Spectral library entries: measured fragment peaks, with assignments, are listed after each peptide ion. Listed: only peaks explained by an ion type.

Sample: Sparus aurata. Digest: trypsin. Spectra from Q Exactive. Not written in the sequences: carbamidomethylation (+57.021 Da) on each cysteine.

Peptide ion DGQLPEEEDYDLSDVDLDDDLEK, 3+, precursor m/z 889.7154
199.11 12% <PE-CO internal>
201.12 16% <LS internal>
227.10 13% <PE internal>
229.12 16% <DL internal>
276.16 16% <y2>
283.10 13% <b3-H2O>
301.11 88% <b3>
356.14 20% <PEE internal>
414.20 32% <b4>
485.19 30% <PEEE internal>
504.26 14% <y4>
600.21 44% <PEEED internal>
619.29 19% <y5>
734.32 33% <y6>
763.28 12% <PEEEDY internal>
847.40 40% <y7>
962.43 100% <y8>
1061.50 23% <y9>
1176.52 23% <y10>
1263.56 46% <y11>
1291.49 16% <b11>
1292.50 21% <b11 13C>
Match confidence: 99%